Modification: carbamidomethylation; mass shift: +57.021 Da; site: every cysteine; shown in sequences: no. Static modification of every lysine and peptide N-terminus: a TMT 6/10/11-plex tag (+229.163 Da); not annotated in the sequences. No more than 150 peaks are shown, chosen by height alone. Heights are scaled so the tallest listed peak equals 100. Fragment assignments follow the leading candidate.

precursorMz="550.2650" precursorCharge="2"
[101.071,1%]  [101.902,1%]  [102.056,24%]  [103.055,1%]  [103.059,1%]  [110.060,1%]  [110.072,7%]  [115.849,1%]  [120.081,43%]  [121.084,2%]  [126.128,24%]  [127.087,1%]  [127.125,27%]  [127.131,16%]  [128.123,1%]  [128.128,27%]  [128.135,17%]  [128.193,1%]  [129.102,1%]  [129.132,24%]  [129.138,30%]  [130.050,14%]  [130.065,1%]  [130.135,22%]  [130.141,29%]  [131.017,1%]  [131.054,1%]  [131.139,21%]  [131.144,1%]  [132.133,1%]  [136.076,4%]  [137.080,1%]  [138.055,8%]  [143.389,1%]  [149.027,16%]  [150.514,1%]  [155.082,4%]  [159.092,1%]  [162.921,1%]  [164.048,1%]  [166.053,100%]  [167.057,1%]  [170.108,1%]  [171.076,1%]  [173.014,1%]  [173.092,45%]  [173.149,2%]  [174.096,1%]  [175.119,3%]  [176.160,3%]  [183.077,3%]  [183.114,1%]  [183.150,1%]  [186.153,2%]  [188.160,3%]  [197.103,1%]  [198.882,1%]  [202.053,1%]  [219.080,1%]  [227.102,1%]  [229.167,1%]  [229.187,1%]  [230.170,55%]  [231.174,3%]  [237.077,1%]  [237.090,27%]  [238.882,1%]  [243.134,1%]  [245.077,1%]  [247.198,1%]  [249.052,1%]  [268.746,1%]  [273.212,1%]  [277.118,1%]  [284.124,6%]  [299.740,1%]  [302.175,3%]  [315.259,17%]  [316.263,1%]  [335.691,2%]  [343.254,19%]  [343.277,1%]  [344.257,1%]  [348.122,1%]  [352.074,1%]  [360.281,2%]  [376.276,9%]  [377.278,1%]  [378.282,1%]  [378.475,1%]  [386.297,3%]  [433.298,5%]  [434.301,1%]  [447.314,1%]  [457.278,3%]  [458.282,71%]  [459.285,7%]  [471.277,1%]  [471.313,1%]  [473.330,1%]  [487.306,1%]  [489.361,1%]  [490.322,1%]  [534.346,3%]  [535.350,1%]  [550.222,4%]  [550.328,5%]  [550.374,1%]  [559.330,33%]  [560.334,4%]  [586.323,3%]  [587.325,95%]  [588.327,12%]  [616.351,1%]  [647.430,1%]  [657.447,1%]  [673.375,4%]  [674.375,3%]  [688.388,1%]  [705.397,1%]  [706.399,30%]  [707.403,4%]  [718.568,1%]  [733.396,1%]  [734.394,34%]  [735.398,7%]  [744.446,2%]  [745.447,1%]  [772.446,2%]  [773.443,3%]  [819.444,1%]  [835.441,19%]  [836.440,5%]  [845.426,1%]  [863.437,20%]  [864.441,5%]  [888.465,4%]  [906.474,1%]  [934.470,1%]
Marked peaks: [(102.06, "imm. E"), (103.06, "imm. E isotope"), (120.08, "imm. F"), (121.08, "imm. F isotope"), (126.13, "tag reporter"), (127.13, "tag reporter"), (127.13, "tag reporter"), (128.12, "tag reporter"), (128.13, "tag reporter"), (128.14, "tag reporter"), (129.13, "tag reporter"), (129.14, "tag reporter"), (130.14, "tag reporter"), (130.14, "tag reporter"), (131.14, "tag reporter"), (131.14, "tag reporter"), (166.05, "y1"), (167.06, "y1 isotope"), (173.09, "y2-64"), (174.10, "y2-64 isotope"), (219.08, "y2-18"), (230.17, "cleaved tag"), (231.17, "cleaved tag isotope"), (237.09, "y2"), (245.08, "internal-DE"), (277.12, "internal-EF"), (315.26, "a1"), (316.26, "a1 isotope"), (343.25, "b1"), (344.26, "b1 isotope"), (348.12, "y3-18"), (458.28, "b2"), (459.29, "b2 isotope"), (559.33, "a3"), (560.33, "a3 isotope"), (587.33, "b3"), (588.33, "b3 isotope"), (706.40, "a4"), (707.40, "a4 isotope"), (734.39, "b4"), (735.40, "b4 isotope"), (835.44, "a5"), (836.44, "a5 isotope"), (845.43, "b5-18"), (863.44, "b5"), (864.44, "b5 isotope"), (906.47, "a6"), (934.47, "b6")]
Ranked matches:
1) IDEFEAM(ox) (prob. 95%)
Theoretical neutral mass: 1098.5106 Da | Precursor error: +4.4 ppm | Explained intensity: 84% | Bond coverage: 6 of 6 | Stretches of unproven order: none

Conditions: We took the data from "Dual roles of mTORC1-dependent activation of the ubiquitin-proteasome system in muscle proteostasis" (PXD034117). Taxon: Mus musculus. The protein sample was treated with trypsin for digestion. Instrument: Q Exactive HF.